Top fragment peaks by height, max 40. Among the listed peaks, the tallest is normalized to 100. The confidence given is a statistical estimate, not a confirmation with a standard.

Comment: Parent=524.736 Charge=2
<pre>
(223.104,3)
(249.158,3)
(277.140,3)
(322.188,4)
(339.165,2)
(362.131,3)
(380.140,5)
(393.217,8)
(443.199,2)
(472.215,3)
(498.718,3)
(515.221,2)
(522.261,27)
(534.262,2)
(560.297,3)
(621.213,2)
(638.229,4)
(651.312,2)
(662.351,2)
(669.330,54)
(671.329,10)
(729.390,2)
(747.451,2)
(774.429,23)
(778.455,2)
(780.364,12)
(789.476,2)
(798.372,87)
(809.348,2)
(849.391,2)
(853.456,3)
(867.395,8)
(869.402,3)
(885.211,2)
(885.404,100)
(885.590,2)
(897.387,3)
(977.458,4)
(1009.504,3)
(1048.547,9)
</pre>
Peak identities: a2 (223.104), y2 (322.188), b3-H2O (362.131), b3 (380.140), y3 (393.217), y7²⁺ (443.199), y4 (522.261), b5-H2O (638.229), y5-H2O (651.312), y5 (669.330), y6-H2O (780.364), y6 (798.372), y7-H2O (867.395), y7 (885.404)
Proposed sequence: YSEFEAFR 99%
Modified residues: none
Molecular formula: C49H65N11O15
Matched intensity: 77%
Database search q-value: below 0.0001
Taxon: Periconia digitata
Precursor neutral mass: 1047.457 Da

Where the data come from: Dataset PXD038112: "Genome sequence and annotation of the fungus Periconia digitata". Species of origin: Periconia digitata. Sample conditions: strain: Y3 (CNCM I-4278); material: mycelium. Proteins were subjected to digestion with trypsin. MS instrument: timsTOF Pro.